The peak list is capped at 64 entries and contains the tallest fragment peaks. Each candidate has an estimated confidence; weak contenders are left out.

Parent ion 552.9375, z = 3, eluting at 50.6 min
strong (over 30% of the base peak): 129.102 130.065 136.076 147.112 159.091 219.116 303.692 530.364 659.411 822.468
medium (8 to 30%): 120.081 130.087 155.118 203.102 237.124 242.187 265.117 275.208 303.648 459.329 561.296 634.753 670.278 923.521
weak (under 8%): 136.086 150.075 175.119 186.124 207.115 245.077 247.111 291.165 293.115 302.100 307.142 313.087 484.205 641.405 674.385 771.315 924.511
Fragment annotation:
- 147.112: y1 +K
- 275.208: y2 +K
- 459.329: y4 +AL
- 530.364: y5 +A
- 659.411: y6 +E
- 822.468: y7 +Y
- 923.521: y8 +T
- 247.111: b2 +M(+15.99)V
- 129.102: y1-H2O
- 130.087: y1-NH3
- 641.405: y6-H2O
- 484.205: b5-CH4SO
- 219.116: a2
- 237.124: internal TY-CO
- 242.187: internal LK
- 245.077: internal DE
- 265.117: internal TY
- 293.115: internal YE
- 302.100: internal DEG
- 136.076: immonium Y
- 159.091: immonium W
Top hit: M(+15.99)VDEGWTYEAALKK, almost certain, 99%
PTMs: oxidation on M1
Elemental formula: C74H113N17O24S
Monoisotopic mass: 1655.7865 Da
Backbone bonds with an ion: 8 of 13
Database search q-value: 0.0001
From protein: Homoserine dehydrogenase (IGS65_003390, A0AAX1K4B2)
Protein positions: 170-183
Measured neutral mass: 1655.791 Da

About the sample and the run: Sample: Streptococcus mutans serotype C. Recorded for this sample: material: cytoplasmic membrane; medium: Terleckyj defined medium; genotype: wild type. Enzyme: trypsin. Instrument of acquisition: Q Exactive HF.